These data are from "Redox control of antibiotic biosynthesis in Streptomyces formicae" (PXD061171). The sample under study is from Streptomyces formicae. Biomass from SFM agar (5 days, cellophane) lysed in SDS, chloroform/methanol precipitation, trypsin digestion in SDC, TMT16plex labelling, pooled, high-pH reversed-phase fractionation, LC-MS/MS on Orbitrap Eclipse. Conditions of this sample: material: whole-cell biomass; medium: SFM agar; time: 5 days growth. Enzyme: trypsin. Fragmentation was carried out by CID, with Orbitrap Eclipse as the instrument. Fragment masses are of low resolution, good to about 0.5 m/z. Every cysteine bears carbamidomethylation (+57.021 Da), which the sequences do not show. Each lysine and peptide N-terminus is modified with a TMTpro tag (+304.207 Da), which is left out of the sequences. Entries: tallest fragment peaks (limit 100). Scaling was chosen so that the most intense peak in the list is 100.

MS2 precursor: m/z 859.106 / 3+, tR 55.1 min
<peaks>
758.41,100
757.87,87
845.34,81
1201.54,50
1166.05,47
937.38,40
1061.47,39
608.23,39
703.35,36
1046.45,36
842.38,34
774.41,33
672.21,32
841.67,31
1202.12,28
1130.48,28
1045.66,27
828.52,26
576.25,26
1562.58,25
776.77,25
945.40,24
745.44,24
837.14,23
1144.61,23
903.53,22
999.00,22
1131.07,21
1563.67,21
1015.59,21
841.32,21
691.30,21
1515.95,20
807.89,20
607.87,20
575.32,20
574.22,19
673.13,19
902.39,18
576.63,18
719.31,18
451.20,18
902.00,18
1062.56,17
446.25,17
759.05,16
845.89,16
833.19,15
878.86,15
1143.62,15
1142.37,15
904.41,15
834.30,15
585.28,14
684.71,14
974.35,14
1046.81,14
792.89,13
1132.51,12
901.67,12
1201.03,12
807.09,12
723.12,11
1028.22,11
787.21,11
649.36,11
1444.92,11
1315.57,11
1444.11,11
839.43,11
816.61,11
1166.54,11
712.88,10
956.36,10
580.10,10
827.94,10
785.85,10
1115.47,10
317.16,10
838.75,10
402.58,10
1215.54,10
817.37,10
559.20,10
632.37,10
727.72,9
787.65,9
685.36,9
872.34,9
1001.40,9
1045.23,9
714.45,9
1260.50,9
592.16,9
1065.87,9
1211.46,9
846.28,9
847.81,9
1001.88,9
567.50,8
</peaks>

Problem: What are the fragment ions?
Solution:
* 317.16 = y3 +AAR
* 446.25 = y4 +E
* 574.22 = y5 +Q
* 703.35 = y6 +E
* 774.41 = y7 +A
* 903.53 = y8 +E
* 974.35 = y9 +A
* 1061.47 = y10 +S
* 1132.51 = y11 +A
* 1260.50 = y12 +Q
* 632.37 = b3 +QAQ
* 745.44 = b4 +I
* 1015.59 = b7 +AQA
* 1143.62 = b8 +Q
* 758.41 = b12 2+
* 837.14 = b14 2+ +SA
* 901.67 = b15 2+ +E
* 937.38 = b16 2+ +A
* 1065.87 = b18 2+ +EQ
* 1166.05 = b20 2+ +EA
* 1201.54 = b21 2+ +A
* 685.36 = y6-H2O
* 816.61 = y16 2+ or b5
* 904.41 = y8 iso1
* 1062.56 = y10 iso1

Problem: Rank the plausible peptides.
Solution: QAQIAQAQATQASAEAEQEAAR
Certainty: 99%

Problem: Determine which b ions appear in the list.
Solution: b3, b4, b7, b8, b12, b14, b15, b16, b18, b20 and b21.